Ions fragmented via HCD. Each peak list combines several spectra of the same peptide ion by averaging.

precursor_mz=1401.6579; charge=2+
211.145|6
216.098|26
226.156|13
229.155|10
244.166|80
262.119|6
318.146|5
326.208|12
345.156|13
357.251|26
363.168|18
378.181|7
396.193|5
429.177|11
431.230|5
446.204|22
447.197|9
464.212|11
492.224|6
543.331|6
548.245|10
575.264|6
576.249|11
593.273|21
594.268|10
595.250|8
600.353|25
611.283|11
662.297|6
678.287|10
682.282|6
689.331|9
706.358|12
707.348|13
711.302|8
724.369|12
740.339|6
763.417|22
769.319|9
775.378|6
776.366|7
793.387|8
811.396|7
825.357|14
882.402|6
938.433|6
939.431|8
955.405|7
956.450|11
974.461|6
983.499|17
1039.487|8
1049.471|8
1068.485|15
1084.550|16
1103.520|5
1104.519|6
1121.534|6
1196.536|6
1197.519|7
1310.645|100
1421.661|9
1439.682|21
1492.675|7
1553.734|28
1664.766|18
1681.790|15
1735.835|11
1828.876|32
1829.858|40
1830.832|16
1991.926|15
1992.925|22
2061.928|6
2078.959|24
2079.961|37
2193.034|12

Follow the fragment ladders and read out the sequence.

A precursor at m/z 1401.6579 with charge 2+ means a neutral mass of 2801.301 Da.

y-ion series, C-terminus onward, starting at 19.018 (water plus a proton):
y2 244.166: +225.148 = a gap that could be K + P
y3 357.251: +113.085 = L/I
y4 543.331: +186.080 = W
y5 600.353: +57.022 = G
y6 763.417: +163.064 = Y
y8 983.499: +220.082 = a gap that could be G + Y
y9 1084.550: +101.051 = T
y11 1310.645: +226.095 = a gap that could be E + P
y12 1439.682: +129.037 = E
y13 1553.734: +114.052 = N
y14 1681.790: +128.056 = Q
y16 1991.926: +310.136 = a gap that could be F + Y
y17 2078.959: +87.033 = S
Difference between MH+ and the last y ion: 723.35 = a stretch that the mass alone does not identify

b ions, from the N-terminus, starting at a proton (1.007):
b2 216.098: +215.091 = a gap that could be N + T, or Q + S
b3 363.168: +147.070 = F
b4 464.212: +101.044 = T
b5 611.283: +147.071 = F
b6 724.369: +113.086 = L/I
b7 811.396: +87.027 = S
b8 974.461: +163.065 = Y
b9 1121.534: +147.073 = F
b? 1492.675: +371.141 = a stretch that the mass alone does not identify

Combined: [215.091 Da]FTFLSYFQNE[226.095 Da]T[220.082 Da]YGWL[225.148 Da]. These steps give only the mass of each gap. L = Leu or Ile.

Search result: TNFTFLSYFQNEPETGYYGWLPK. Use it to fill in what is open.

215.091 = TN (calculated 215.091)
226.095 = PE (calculated 226.095)
220.082 = GY (calculated 220.085)
225.148 = PK (calculated 225.148)
The peptide's calculated mass is 2801.301 Da.

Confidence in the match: 0.99
Annotation:
1310.645: y11
244.166: y2
2079.961: y17 isotope
1553.734: y13
357.251: y3
216.098: b2
600.353: y5
2078.959: y17
763.417: y6
1992.925: y16 isotope
446.204: b4-H2O
1439.682: y12
593.273: b5-H2O
363.168: b3
1664.766: y14-NH3
983.499: y8
1084.550: y9
1991.926: y16
1681.790: y14
345.156: b3-H2O
226.156: y2-H2O
707.348: b6-NH3
724.369: b6
706.358: b6-H2O
611.283: b5
464.212: b4
956.450: b8-H2O
594.268: b5-H2O isotope
548.245: int PETGY
793.387: b7-H2O
711.302: int PETGYY
1492.675: b12
378.181: int FTF-H2O
811.396: b7
543.331: y4
211.145: int LP
974.461: b8
262.119: int NF
2061.928: y17-NH3
1121.534: b9
1104.519: b9-H2O isotope
1103.520: b9-H2O
396.193: int FTF